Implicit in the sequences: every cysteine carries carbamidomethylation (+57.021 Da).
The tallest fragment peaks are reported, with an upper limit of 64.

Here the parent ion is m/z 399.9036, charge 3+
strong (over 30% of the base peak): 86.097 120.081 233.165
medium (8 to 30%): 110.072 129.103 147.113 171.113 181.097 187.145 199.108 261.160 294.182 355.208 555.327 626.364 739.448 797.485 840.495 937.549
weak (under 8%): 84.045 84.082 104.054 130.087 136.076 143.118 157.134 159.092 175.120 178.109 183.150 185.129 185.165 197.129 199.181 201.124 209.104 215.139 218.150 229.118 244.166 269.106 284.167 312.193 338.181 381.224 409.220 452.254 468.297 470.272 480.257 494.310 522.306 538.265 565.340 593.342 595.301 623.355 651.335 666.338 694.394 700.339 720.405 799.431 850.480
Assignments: 84.082 imm(K-NH3) | 86.097 imm(L/I) | 110.072 imm(H) | 120.081 imm(F) | 129.103 y1-H2O+ | 130.087 y1-NH3+ | 147.113 y1+ | 157.134 int. LA-CO | 171.113 int. PT-CO | 178.109 y3++ | 181.097 int. PT-H2O | 185.129 int. LA | 187.145 int. TL-CO | 197.129 int. TL-H2O | 199.108 int. PT | 201.124 y2-NH3+ | 209.104 int. HA | 215.139 int. TL | 218.150 y2+ | 233.165 a2+ | 261.160 b2+ | 294.182 int. LPT-H2O | 312.193 int. LPT | 338.181 y3-NH3+ | 355.208 y3+ | 409.220 int. ASLH | 468.297 y4+ | 555.327 y5+ | 626.364 y6+ | 739.448 y7+ | 840.495 y8+ | 937.549 y9+
Leading candidate: FLPTLASLHAK
Estimated confidence: 0.99
Other possibilities: none close
Modifications: none | Formula: C57H92N14O14 | Error: -2.3 ppm | Protein: dihydroorotase (SMACR_05564, A0A8S8ZXF4) | Location: 159-169 | Protein's organism: Sordaria macrospora | Measured neutral mass: 1196.689 Da

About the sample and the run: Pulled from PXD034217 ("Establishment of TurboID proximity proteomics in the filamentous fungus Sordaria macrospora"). Biological source: Sordaria macrospora. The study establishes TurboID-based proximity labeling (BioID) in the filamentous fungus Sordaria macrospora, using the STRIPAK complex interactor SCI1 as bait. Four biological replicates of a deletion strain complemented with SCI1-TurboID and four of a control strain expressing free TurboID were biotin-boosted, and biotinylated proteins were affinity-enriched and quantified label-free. Mycelium ground in liquid nitrogen, lysed, SDS-denatured; biotinylated proteins enriched on Strep-Tactin Sepharose, short SDS-PAGE, in-gel trypsin digest, C18 StageTips; nanoLC C18 50 cm, Q Exactive HF, HCD, label-free quantification (MaxQuant). Conditions of this sample: material: mycelium; medium: Sordaria Westergaard's medium with 50 nM biotin and 40 mg/L arginine; time: 4 days growth; treatment: biotin boost 10 µM, 30 min; extract: biotin affinity purification (Strep-Tactin). Proteolytic enzyme: trypsin. Acquisition instrument: Q Exactive HF. Peaks come from MaxQuant's processed lists, in which most multiply charged fragments are given as 1+.